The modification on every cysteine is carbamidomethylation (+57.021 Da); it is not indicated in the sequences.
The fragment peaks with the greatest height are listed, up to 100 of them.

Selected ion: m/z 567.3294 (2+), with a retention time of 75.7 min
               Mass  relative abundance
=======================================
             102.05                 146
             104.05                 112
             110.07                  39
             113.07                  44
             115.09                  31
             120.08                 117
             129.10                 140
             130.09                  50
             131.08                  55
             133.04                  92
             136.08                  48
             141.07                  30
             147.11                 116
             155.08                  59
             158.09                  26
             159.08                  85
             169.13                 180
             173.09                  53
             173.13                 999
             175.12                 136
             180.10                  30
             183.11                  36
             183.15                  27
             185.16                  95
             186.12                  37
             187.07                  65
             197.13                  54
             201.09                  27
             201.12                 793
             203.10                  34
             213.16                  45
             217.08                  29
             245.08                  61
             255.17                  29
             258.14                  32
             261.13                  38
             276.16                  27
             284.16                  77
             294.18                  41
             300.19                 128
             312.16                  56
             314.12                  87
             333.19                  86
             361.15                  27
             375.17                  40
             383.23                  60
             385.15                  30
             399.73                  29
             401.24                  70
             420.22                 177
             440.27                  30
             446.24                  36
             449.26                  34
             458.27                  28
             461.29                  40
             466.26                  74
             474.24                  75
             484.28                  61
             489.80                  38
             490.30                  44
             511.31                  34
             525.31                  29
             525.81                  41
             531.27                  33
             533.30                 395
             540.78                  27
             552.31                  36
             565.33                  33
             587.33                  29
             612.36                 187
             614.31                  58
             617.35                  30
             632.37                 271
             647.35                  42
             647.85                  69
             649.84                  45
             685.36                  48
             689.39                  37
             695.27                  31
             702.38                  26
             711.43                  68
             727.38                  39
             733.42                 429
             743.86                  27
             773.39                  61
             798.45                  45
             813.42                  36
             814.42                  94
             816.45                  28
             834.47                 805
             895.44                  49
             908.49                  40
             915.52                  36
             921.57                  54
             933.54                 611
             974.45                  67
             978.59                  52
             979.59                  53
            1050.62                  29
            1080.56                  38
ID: SIVTTVISGTR (99%)
PTMs: none; Chemical formula: C48H88N14O17; Calculated mass: 1132.6452 Da; Share of listed intensity explained: 58%; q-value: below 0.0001
Annotated peaks:
  175.12 y1 +R
  333.19 y3 +GT
  420.22 y4 +S
  533.30 y5 +I
  632.37 y6 +V
  733.42 y7 +T
  834.47 y8 +T
  933.54 y9 +V
  201.12 b2 +SI
  300.19 b3 +V
  401.24 b4 +T
  158.09 y1-NH3
  816.45 y8-H2O
  915.52 y9-H2O
  458.27 y9-H2O^2
  183.11 b2-H2O
  383.23 b4-H2O
  484.28 b5-H2O
  173.13 a2
  131.08 internal GT-CO
  141.07 internal GT-H2O
  159.08 internal GT
  185.16 internal IV-CO
  203.10 internal TT
  213.16 internal IV
  258.14 internal ISG
Apparently also in the isolation window: IM[Oxidation]NVIGEPVDEAGPLVTAHKR (4+, m/z 566.30): b2 261.13, b3 375.17, y3 440.27, b4 474.24, y4 511.31, y5 612.36, y6 711.43, b7 773.39, y8 921.57, y9 978.59

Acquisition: Digestion enzyme: trypsin. Acquisition: HCD on Orbitrap Exploris 480.